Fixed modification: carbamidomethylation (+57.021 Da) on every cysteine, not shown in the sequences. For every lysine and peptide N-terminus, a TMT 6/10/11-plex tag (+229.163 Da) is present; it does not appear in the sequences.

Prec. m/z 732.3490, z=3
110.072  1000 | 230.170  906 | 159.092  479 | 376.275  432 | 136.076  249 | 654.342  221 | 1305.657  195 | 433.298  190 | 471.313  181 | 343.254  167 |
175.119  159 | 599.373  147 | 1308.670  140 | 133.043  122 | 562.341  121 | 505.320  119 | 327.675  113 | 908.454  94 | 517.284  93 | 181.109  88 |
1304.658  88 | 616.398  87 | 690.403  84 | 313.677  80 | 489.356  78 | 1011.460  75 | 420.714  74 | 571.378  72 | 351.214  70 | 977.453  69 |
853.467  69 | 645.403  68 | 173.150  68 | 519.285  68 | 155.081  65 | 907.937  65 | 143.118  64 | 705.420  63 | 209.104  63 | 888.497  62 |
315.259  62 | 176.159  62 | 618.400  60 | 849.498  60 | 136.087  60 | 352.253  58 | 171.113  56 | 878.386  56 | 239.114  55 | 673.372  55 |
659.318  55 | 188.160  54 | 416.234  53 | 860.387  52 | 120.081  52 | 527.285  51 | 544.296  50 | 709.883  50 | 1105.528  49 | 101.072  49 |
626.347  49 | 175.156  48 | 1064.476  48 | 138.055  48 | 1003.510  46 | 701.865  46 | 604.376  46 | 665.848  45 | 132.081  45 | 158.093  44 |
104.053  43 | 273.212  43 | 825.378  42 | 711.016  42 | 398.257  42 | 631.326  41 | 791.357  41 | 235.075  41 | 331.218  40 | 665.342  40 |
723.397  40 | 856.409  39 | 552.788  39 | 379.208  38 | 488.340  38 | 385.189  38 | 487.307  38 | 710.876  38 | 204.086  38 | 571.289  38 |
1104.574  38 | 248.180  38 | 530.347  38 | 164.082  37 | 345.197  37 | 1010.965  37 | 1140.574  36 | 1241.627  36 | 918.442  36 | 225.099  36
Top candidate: AGGESCSVSMM[+15.9949]YQEGK [0.45]; alternatively AGGESCSVSM[+15.9949]MYQEGK [0.45]
These differ only in where the modification sits.
Observed mass: 2194.025 Da
Assigned peaks, taking the likeliest candidate:
intact tag 230.170
y1 376.275
Imm-Y 136.076
y2 433.298
Imm-C(cam) 133.043
y3 562.341
y4 690.403
b8 977.453
y5 853.467
b7 878.386
y4-NH3 673.372
y9++ 659.318
b7-H2O 860.387
b4 544.296
Imm-Q 101.072
b9 1064.476
Imm-M 104.053
a1 273.212
precursor-CH4SO+++ 711.016
b5 631.326
b6 791.357

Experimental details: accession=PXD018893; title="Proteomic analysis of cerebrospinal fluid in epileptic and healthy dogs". The sample derives from Canis lupus familiaris. The sample: material: cerebrospinal fluid. The proteins were cleaved with trypsin. The measurements were made on Q Exactive Plus.